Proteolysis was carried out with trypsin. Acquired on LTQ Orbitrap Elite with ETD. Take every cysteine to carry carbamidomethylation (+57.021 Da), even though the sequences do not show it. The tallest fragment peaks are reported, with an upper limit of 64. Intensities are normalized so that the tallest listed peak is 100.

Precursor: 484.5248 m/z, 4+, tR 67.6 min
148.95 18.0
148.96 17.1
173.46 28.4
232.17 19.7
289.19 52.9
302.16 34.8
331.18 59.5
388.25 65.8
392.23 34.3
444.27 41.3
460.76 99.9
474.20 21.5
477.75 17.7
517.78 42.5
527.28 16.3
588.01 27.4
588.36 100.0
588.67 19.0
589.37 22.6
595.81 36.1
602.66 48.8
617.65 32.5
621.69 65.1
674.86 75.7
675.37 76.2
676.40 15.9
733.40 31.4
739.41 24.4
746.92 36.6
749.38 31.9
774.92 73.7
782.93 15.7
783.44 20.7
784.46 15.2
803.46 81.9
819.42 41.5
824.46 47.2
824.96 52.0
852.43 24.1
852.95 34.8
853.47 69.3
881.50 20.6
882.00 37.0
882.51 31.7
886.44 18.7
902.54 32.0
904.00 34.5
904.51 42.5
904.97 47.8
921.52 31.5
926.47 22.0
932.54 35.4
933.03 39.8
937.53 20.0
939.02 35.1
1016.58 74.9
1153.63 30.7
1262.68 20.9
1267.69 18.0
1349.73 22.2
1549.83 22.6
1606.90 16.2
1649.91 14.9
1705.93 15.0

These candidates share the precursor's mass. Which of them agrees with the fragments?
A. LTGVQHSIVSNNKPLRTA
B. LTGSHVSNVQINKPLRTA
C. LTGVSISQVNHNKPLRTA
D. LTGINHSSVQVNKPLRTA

LTGVSISQVNHNKPLRTA (C). Ion types: c and z; matched: 17 for A, 15 for B, 20 for C and 16 for D.

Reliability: 99%
Ion assignments:
c2+	232.17
c3+	289.19
z3+	331.18
c4+	388.25
z7++	392.23
z4+	444.27
z8++	460.76
z9++	517.78
c16+++	588.01
z17+++	602.66
c17+++	621.69
z12++	674.86
c14++	746.92
z14++	774.92
z7+H+	784.46
c8+	803.46
z15++	824.46
z15++ 13C	824.96
c16++	881.50
c16++ 13C	882.00
c9+	902.54
z8+H+	921.52
c10+	1016.58
c11+	1153.63
z12+H+	1349.73
z14+H+	1549.83
z16+H+	1705.93